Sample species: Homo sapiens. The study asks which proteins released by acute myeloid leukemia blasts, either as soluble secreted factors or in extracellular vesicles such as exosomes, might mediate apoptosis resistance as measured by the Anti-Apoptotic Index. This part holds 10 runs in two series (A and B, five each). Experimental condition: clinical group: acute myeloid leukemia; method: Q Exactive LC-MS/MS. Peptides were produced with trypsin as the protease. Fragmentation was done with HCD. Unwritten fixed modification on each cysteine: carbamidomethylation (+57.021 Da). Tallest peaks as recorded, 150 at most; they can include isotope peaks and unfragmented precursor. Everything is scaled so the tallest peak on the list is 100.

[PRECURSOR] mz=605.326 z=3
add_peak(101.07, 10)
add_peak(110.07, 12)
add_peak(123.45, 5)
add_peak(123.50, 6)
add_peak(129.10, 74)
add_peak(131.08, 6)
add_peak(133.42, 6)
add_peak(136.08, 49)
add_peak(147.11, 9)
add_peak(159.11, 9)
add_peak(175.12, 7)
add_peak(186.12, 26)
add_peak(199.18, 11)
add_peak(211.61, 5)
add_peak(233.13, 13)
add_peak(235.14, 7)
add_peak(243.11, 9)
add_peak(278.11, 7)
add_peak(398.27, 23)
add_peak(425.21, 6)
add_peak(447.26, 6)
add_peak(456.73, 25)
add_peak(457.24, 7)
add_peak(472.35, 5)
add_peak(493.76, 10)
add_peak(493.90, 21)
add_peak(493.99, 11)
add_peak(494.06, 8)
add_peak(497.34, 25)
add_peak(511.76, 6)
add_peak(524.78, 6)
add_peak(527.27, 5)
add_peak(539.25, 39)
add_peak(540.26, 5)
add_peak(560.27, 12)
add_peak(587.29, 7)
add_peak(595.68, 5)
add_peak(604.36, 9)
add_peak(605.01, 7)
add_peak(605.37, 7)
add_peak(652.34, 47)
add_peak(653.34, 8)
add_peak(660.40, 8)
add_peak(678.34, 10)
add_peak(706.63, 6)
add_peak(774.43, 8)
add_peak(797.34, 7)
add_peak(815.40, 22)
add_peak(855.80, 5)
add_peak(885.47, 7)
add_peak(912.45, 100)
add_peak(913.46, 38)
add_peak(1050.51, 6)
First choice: GKIVVYNQPYINYSR
How sure: very strong
Chemical formula: C84H128N22O23
Monoisotopic mass: 1812.9523 Da
Intensity explained: 58%
Bonds covered: 10 of 14
Protein match: Carboxypeptidase Q (CPQ, Q9Y646)
Residues: 168-182
Observed mass: 1812.956 Da
Order taken from the database: G1-K2, I3-V4, N7-Q8, Y13-S14
Marked peaks:
ion	m/z
y1	175.12
y3	425.21
y4	539.25
y5	652.34
y6	815.40
y7	912.45
y7++	456.73
b2	186.12
b4	398.27
b5	497.34
b6	660.40
y8-H2O++	511.76
int(NQ)	243.11
int(YN)	278.11
imm Q	101.07
imm Y	136.08
y4 M+1	540.26
y5 M+1	653.34
y7 M+1	913.46